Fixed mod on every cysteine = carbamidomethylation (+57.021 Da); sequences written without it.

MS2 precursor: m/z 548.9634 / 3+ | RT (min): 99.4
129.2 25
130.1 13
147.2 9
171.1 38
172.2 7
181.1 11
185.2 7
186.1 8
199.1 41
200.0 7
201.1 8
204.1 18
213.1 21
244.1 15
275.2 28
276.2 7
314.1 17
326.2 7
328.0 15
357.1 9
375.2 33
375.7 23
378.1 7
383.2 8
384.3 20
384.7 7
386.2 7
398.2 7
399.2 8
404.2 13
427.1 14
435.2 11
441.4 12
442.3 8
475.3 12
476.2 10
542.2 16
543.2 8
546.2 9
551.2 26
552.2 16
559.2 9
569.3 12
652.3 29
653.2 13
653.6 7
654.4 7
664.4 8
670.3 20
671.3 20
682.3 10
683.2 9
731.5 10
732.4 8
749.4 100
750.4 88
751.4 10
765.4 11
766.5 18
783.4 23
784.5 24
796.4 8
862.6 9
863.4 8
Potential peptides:
1. TPDLDKLIPTFEAGK (99%)
Modified residues: none; Theoretical neutral mass: 1643.8770 Da; Explained intensity: 48%; Cleavages seen: 13 of 14; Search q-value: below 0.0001; Source protein: Transketolase (AB1Y20_001619, A0AB34K965); Residues: 378-392; Precursor neutral mass: 1643.868 Da; Residues the ladder does not order: T1-P2
Peaks accounted for: 147.2: y1 | 204.1: y2 | 275.2: y3 | 404.2: y4 | 551.2: y5 | 652.3: y6 | 749.4: y7 | 375.2: y7 2+ | 862.6: y8 | 199.1: b2 | 314.1: b3 | 427.1: b4 | 542.2: b5 | 670.3: b6 | 783.4: b7 | 186.1: y2-H2O | 386.2: y4-H2O | 181.1: b2-H2O | 765.4: b7-H2O | 383.2: b7-H2O 2+ | 171.1: a2 | 399.2: a4 | 653.2: y6 iso1

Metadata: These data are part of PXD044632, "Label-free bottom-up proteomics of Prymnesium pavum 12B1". The biological material was derived from Prymnesium parvum. Experimental condition: strain: 12B1; material: lyophilized cell pellet; extract: tryptic peptides (urea/SDS lysate). enzyme=trypsin. The spectra come from Orbitrap Fusion, and fragmentation was by HCD. Expect fragment mass errors of up to 0.5 m/z.